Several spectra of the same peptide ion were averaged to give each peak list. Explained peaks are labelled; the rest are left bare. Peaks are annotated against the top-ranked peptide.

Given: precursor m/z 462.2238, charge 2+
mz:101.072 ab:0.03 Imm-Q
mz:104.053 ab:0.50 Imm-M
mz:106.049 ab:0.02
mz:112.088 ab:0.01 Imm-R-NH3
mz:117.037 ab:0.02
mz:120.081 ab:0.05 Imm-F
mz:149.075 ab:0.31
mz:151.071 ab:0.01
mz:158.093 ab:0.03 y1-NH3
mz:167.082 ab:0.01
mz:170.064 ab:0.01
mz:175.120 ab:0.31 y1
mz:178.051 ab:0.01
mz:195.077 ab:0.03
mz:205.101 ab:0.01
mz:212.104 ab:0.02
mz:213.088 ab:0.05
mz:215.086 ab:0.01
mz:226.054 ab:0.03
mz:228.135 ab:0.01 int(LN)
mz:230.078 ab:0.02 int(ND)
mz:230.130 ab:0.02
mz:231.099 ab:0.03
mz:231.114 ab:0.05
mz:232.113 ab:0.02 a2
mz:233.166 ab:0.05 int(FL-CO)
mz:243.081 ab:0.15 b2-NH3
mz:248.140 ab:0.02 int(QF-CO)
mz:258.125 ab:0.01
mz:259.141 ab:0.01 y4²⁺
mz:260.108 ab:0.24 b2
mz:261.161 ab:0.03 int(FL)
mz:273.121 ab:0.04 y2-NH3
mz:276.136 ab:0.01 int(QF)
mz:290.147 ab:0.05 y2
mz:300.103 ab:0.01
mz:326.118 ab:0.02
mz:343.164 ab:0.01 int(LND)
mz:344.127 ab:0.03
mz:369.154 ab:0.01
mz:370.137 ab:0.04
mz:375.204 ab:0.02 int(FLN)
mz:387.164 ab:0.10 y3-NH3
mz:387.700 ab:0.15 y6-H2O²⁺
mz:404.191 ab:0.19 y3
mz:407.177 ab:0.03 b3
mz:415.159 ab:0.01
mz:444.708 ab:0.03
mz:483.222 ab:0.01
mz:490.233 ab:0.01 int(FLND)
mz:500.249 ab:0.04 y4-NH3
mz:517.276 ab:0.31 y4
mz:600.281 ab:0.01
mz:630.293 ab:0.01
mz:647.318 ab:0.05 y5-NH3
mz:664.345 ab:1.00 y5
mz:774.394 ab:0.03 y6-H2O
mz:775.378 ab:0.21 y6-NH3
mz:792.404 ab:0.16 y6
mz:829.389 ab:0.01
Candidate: MQFLNDR
Match probability: 0.99
Formula: C39H62N12O12S
Monoisotopic mass: 922.4331 Da
Share of listed intensity explained: 82%
Cleavages seen: 6 of 6
Order not shown by the fragments: none

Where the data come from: The material is from Homo sapiens. Peptides were fragmented with HCD.